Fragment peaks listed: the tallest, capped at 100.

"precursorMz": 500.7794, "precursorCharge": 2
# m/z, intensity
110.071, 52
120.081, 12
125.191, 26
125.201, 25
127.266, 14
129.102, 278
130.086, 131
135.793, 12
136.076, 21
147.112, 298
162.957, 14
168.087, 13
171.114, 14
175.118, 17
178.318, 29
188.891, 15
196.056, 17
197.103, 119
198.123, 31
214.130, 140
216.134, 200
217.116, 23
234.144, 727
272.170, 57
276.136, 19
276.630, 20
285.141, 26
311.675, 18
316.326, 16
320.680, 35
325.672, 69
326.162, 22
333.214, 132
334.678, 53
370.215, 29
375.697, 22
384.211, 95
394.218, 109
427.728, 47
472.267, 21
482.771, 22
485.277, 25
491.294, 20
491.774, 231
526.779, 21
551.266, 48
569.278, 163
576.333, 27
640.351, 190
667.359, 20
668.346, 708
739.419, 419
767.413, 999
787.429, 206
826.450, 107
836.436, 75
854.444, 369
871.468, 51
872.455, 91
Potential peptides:
#1 GRPNGSVVSK [99%]
Modified residues: none; Molecular formula: C41H73N15O14; Intensity explained: 89%; Cleavages seen: 7 of 9; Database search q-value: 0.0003; Protein's organism: Rhodotorula toruloides; Observed mass: 999.544 Da; Residues the ladder does not order: P3-N4, G5-S6
Peak annotations: {"767.413": "b8", "234.144": "y2", "668.346": "b7", "739.419": "a8", "854.444": "b9", "147.112": "y1", "129.102": "y1-H2O", "491.774": "prec-H2O 2+", "787.429": "y8", "216.134": "y2-H2O", "640.351": "a7", "569.278": "b6", "214.130": "b2", "333.214": "y3", "130.086": "y1-NH3", "197.103": "b2-NH3", "394.218": "y8 2+", "826.450": "a9", "384.211": "b8 2+", "836.436": "b9-H2O", "325.672": "b7-H2O 2+", "334.678": "b7 2+", "551.266": "b6-H2O", "427.728": "b9 2+", "576.333": "y6", "285.141": "b6 2+", "217.116": "y2-NH3", "326.162": "b7-NH3 2+", "375.697": "b8-NH3 2+", "472.267": "y9 2+", "276.630": "b6-NH3 2+", "276.136": "b6-H2O 2+"}

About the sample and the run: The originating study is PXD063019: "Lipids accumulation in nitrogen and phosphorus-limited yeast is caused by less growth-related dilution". Species listed for the study: Yarrowia lipolytica and Rhodotorula toruloides. Sample conditions: strain: IFO0880; material: cells; method: label-free data-dependent acquisition, Orbitrap Fusion Lumos. The protease here was trypsin. Fragmentation technique: HCD.